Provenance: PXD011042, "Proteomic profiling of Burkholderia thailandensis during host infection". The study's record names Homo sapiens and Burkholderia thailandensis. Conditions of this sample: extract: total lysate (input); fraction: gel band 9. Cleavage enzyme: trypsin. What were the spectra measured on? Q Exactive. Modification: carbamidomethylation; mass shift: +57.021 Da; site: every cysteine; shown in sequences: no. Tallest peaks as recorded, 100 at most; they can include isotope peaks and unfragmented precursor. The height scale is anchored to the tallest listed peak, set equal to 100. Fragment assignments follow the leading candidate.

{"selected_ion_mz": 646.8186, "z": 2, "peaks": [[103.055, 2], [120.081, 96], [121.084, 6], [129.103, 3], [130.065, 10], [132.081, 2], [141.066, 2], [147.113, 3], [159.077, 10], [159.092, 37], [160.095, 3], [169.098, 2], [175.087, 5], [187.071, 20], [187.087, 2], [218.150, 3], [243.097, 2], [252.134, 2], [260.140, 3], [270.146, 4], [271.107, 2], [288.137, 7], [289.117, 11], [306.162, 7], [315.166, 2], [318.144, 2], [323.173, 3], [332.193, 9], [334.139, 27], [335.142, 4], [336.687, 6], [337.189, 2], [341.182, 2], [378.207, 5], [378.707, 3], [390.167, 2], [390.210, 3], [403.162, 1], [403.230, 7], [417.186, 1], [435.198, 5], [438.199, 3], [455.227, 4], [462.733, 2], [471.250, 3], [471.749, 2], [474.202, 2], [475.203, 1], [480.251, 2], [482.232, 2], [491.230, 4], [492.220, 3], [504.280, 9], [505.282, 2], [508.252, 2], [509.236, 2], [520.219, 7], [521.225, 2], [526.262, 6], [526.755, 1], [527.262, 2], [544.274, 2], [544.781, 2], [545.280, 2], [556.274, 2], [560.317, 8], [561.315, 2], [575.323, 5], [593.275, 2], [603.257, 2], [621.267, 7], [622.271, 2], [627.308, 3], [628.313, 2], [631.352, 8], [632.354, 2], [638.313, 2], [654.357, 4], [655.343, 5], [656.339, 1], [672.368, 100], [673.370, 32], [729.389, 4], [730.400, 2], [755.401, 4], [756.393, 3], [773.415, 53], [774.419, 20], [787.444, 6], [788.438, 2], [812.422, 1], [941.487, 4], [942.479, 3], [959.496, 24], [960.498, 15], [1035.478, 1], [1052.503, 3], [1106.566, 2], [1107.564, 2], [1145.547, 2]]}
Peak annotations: 147.113 [y1 +K], 218.150 [y2 +A], 332.193 [y3 +N], 403.230 [y4 +A], 504.280 [y5 +T], 672.368 [y7 +PA], 336.687 [y7(2+)], 773.415 [y8 +T], 959.496 [y9 +W], 480.251 [y9(2+)], 1106.566 [y10 +F], 187.071 [b2 +DA], 334.139 [b3 +F], 520.219 [b4 +W], 621.267 [b5 +T], 129.103 [y1-18], 315.166 [y3-17], 654.357 [y7-18], 655.343 [y7-17], 755.401 [y8-18], 756.393 [y8-17], 378.207 [y8-18(2+)], 941.487 [y9-18], 471.250 [y9-18(2+)], 544.781 [y10-18(2+)], 603.257 [b5-18], 159.077 [a2], 593.275 [a5], 169.098 [int. PA], 252.134 [int. TPA-18], 260.140 [int. WT-28], 270.146 [int. TPA], 288.137 [int. WT], 341.182 [int. PATA], 455.227 [int. PATAN], 526.262 [int. PATANA], 120.081 [Imm-F], 159.092 [Imm-W], 121.084 [Imm-F iso1], 160.095 [Imm-W iso1], 335.142 [b3 iso1], 337.189 [y7(2+) iso1], 378.707 [y8-18(2+) iso1], 471.749 [y9-18(2+) iso1], 505.282 [y5 iso1], 521.225 [b4 iso1], 527.262 [int. PATANA iso1], 545.280 [y10-18(2+) iso1], 622.271 [b5 iso1], 673.370 [y7 iso1], 774.419 [y8 iso1], 960.498 [y9 iso1], 1107.564 [y10 iso1]
Call: DAFWTPATANAK (prob. 0.99)
Precursor error: +2.3 ppm
Backbone bonds with an ion: 9 of 11
Taxon: Burkholderia thailandensis
Residues the ladder does not order: D1-A2, P6-A7